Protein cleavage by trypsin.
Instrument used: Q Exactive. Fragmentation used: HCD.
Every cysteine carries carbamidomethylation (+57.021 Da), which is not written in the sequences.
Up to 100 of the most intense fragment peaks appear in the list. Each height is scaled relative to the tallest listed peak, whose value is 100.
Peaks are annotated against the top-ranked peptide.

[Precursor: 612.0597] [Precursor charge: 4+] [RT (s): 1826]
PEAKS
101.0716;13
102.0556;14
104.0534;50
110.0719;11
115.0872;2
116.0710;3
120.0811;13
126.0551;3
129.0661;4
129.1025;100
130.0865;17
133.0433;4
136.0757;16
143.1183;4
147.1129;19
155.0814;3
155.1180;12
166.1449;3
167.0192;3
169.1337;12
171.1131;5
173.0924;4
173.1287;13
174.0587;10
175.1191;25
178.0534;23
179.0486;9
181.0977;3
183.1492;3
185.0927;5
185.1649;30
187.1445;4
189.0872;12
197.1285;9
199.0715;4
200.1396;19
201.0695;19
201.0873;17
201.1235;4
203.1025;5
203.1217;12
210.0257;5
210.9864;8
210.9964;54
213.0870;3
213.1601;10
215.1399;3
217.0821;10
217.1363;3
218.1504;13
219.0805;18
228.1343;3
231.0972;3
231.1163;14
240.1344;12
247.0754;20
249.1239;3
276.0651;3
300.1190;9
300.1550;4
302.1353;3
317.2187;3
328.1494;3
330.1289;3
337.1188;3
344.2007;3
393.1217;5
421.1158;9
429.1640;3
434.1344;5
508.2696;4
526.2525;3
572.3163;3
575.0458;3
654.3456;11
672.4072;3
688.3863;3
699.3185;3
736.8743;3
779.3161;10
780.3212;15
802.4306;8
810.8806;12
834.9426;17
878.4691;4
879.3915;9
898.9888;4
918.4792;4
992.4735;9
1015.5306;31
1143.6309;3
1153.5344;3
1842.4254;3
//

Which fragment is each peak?
imm. E (102.0556), imm. M (104.0534), y1-H2O (129.1025), y1-NH3 (130.0865), y1 (147.1129), y2-H2O (200.1396), y2-NH3 (201.1235), y2 (218.1504), a2 (219.0805), b2 (247.0754), int VAE (300.1550), int TEA (302.1353), y3 (317.2187), int PTE (328.1494), int AEE (330.1289), y9++ (508.2696), int PVAEE (526.2525), y10++ (572.3163), int PVAEEK (654.3456), y6 (688.3863), int PTEIEE (699.3185), y13++ (736.8743), y15++ (834.9426), y16++ (898.9888), y8 (918.4792), y9 (1015.5306), y10 (1143.6309)

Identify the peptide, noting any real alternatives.
  MDTTEAKPVAEEKPTEIEEVAK [almost certain]